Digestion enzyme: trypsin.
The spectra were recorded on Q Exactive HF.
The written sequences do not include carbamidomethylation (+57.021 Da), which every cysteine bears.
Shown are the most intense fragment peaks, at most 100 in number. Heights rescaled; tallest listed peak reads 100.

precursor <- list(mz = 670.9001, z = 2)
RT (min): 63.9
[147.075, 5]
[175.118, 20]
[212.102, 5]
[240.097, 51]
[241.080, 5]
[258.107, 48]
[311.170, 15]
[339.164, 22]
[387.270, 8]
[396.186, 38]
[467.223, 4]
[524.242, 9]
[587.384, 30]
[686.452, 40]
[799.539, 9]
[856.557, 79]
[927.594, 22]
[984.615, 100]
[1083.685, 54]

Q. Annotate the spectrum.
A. 175.118 y1 +R, 387.270 y3 +LV, 587.384 y5 +TV, 686.452 y6 +V, 799.539 y7 +L, 856.557 y8 +G, 927.594 y9 +A, 984.615 y10 +G, 1083.685 y11 +V, 258.107 b2 +EQ, 240.097 b2-H2O, 241.080 b2-NH3, 339.164 b3-H2O, 396.186 b4-H2O, 467.223 b5-H2O, 524.242 b6-H2O

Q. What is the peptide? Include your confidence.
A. {"EQVGAGLVTVLVR": "confident"}